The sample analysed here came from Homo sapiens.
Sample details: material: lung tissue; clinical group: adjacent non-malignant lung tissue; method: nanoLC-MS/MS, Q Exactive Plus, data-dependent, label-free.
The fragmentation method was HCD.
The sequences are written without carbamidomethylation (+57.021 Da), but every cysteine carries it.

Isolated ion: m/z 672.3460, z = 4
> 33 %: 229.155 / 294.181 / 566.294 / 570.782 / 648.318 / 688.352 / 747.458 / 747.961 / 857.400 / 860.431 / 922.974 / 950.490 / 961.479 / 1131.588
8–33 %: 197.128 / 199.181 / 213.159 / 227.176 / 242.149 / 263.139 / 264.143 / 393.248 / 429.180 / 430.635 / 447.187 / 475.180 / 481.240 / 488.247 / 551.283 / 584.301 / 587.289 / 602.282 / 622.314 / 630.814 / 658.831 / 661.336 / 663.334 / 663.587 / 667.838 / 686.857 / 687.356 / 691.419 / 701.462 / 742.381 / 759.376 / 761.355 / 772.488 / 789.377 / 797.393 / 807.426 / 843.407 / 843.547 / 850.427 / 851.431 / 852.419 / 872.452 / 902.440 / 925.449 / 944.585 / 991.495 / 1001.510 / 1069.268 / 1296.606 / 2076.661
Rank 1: QDTFIVHTIEEIQGLTTAHEQFK as its M+1 isotope
Confidence in the match: strong, 90%
Formula: C120H185N31O39
Share of listed intensity explained: 50%
Bonds covered: 11 of 22
Protein: Alpha-actinin-1 (ACTN1, P12814)
Measured neutral mass: 2685.355 Da (M+1 peak)
Fragment annotation: 213.159 IV internal | 242.149 IQ internal | 294.181 y2 | 475.180 b4-NH3 | 481.240 y8(2+) | 551.283 y4 | 566.294 y10(2+) | 587.289 b5-H2O | 648.318 b11-H2O(2+) | 661.336 y17(3+) | 667.838 precursor-NH3(4+) | 686.857 y12(2+) | 687.356 y12(2+) iso1 | 688.352 y5 | 742.381 y13-H2O(2+) | 759.376 y6 | 797.393 b14-H2O(2+) | 843.407 y7-NH3 | 860.431 y7 | 872.452 y15(2+) | 922.974 y16(2+) | 925.449 b8-NH3 | 961.479 y8 | 991.495 y17(2+) | 1131.588 y10 | 1296.606 b11-NH3